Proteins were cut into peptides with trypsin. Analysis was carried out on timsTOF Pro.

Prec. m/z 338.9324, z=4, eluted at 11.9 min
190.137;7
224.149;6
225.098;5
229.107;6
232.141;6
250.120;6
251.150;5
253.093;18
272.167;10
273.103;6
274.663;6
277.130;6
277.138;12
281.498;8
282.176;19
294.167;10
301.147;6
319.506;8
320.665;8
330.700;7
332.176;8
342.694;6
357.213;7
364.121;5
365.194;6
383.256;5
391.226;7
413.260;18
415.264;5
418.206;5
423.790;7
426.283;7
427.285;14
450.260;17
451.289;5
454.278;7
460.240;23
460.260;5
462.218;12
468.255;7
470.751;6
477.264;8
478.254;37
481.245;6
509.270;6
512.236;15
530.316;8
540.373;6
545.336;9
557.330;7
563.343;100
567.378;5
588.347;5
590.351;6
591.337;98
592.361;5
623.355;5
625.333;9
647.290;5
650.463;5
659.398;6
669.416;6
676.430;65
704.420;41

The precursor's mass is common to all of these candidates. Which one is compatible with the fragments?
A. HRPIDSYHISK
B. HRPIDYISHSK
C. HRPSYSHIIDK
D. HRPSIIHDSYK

Option: D; peptide: HRPSIIHDSYK. Matched b and y ions per candidate: 2 for A, 2 for B, 3 for C and 7 for D.

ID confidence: fairly high, 95%
Annotation: 277.138 b2-NH3; 294.167 b2; 319.506 b8³⁺; 391.226 b3; 450.260 a4; 454.278 int(RPSI); 460.240 b4-H2O; 478.254 b4; 512.236 y4; 563.343 a5; 591.337 b5; 676.430 a6; 704.420 b6